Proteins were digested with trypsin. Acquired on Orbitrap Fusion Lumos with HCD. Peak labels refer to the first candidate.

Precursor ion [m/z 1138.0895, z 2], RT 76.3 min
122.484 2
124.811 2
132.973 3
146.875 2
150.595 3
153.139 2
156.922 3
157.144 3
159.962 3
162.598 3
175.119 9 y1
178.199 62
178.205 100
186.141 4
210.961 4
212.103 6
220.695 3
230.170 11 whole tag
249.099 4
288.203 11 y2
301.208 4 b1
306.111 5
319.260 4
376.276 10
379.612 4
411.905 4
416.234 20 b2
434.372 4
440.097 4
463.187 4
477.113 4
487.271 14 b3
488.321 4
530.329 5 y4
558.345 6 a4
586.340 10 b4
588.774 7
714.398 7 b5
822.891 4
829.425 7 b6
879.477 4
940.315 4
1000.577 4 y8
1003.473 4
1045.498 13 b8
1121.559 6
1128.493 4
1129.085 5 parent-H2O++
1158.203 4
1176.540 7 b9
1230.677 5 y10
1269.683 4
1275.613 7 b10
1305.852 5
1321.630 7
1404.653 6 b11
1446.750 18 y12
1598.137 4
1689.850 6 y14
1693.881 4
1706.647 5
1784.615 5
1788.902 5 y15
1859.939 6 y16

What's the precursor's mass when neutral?
Applying (m/z − 1.00728) × 2 yields 2274.164 Da.

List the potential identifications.
[+229.1629]-ADAVQDSEMVELVELEIR
Posterior probability: 0.99

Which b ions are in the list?
b1, b2, b3, b4, b5, b6, b8, b9, b10 and b11.